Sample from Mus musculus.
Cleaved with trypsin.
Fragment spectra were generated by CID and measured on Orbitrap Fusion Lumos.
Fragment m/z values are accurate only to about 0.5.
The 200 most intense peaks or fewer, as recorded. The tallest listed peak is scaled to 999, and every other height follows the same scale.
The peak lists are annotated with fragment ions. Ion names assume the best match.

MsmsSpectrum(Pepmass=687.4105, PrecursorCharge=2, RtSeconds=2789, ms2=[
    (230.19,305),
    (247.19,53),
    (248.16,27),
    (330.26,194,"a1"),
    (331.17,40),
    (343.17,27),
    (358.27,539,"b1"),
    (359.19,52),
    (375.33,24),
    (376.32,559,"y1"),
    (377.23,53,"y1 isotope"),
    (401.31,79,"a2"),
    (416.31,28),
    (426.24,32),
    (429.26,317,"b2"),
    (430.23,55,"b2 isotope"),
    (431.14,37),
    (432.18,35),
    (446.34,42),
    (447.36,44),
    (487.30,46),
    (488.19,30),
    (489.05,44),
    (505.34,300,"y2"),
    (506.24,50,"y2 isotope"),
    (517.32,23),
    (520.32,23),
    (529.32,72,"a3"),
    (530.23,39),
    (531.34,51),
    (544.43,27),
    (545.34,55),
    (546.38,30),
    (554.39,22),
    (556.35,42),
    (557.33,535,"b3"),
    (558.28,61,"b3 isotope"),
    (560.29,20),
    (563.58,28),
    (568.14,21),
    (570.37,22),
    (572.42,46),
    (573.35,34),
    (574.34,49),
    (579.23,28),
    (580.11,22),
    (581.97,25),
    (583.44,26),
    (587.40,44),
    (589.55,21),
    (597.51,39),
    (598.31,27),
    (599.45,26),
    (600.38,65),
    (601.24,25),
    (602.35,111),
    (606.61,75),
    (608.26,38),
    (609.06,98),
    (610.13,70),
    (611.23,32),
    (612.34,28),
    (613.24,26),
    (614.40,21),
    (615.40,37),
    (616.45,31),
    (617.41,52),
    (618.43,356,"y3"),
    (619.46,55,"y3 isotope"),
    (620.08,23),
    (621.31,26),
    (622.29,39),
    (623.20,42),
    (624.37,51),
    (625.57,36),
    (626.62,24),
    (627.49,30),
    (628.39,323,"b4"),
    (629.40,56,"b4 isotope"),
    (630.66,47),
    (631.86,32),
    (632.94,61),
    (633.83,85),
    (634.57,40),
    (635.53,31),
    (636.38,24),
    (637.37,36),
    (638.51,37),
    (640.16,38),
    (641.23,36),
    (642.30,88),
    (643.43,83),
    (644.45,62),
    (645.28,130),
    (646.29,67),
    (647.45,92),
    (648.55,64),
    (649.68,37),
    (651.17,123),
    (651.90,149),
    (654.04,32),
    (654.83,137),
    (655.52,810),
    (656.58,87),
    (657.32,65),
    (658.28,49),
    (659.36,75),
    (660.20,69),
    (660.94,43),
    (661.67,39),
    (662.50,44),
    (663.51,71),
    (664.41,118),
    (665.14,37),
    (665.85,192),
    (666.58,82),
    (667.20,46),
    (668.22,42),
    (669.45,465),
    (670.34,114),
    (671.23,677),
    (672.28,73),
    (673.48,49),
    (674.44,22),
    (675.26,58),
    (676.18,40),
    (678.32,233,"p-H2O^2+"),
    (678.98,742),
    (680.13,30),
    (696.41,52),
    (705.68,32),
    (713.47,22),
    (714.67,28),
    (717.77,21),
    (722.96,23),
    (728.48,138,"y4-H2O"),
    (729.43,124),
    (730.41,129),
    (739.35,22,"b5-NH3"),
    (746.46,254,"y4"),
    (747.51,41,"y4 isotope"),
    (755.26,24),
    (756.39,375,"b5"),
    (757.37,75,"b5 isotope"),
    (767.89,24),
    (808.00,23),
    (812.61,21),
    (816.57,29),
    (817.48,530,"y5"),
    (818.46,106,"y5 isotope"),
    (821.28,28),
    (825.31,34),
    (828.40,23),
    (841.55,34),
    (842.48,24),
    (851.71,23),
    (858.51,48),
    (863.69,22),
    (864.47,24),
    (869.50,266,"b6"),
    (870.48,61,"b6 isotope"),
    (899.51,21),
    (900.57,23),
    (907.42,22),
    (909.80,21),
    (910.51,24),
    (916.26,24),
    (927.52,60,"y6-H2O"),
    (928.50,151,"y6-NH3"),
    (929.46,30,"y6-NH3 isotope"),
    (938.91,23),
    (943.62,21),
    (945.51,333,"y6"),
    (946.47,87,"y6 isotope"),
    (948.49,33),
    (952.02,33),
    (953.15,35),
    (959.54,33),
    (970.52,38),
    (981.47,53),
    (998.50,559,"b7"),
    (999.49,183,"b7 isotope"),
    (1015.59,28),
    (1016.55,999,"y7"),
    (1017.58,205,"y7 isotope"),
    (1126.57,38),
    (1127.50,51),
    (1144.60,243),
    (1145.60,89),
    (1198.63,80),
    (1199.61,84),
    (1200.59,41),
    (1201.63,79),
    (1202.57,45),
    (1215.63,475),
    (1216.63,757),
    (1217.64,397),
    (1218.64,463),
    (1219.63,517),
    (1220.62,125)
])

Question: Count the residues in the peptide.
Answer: 8 residues in total.

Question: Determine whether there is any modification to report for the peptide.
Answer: Yep: a TMT 6/10/11-plex tag on the N-terminus and a TMT 6/10/11-plex tag on K8.

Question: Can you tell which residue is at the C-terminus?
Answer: K, that is, lysine.

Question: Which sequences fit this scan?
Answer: (tmt)-QAQAQLEK(tmt) - 99%

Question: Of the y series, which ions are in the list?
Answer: y1, y2, y3, y4, y5, y6 and y7.

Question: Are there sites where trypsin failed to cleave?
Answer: No, none.